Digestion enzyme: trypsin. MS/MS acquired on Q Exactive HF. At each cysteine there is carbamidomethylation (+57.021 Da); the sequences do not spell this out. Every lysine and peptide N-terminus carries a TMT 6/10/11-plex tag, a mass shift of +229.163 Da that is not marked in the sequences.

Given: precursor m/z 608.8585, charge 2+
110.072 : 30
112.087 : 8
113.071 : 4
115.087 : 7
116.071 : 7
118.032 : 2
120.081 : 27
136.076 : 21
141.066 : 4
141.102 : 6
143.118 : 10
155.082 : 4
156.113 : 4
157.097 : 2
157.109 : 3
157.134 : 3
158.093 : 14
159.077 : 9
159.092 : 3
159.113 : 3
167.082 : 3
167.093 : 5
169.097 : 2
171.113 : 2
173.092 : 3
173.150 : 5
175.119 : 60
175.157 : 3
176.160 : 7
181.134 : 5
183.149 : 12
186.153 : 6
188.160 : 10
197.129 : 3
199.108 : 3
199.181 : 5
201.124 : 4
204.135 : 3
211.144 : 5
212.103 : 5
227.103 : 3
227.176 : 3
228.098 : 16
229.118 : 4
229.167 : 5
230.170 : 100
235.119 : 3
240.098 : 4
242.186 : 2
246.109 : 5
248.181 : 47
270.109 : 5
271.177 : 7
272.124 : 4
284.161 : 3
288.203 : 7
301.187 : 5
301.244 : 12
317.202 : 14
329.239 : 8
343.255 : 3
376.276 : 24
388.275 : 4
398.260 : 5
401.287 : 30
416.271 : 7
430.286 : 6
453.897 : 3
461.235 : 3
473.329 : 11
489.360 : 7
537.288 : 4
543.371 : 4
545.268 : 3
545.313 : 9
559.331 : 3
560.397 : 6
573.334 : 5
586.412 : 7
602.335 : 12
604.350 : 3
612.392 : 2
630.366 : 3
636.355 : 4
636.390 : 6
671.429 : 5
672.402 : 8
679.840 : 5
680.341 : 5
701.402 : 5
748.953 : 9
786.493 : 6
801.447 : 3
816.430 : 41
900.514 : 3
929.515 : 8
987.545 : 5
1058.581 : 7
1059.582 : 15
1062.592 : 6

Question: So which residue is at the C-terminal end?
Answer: R, arginine.

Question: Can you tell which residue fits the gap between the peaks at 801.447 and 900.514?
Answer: Gap of 99.067 observed, consistent with residue mass 99.068 for valine (V).

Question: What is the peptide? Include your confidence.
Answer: SVEGVDLLR
P(correct): 0.99
Other contenders: none in contention

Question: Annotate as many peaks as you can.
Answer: 112.087 [R-NH3 immonium] | 157.109 [y1-H2O] | 158.093 [y1-NH3] | 175.119 [y1] | 230.170 [cleaved tag] | 271.177 [y2-NH3] | 272.124 [internal GVD] | 288.203 [y2] | 317.202 [b1] | 388.275 [a2] | 398.260 [b2-H2O] | 401.287 [y3] | 416.271 [b2] | 545.313 [b3] | 602.335 [b4] | 672.402 [y6] | 701.402 [b5] | 801.447 [y7] | 816.430 [b6] | 900.514 [y8] | 929.515 [b7]

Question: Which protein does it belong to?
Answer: DNA-directed RNA polymerase subunit beta' (rpoC2, Q31N15), residues 788 to 796 (not unique: other genes encoding it, 1).

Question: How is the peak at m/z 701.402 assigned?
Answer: m/z 701.402 represents b5, namely the first 5 residues (SVEGV), charge 1+.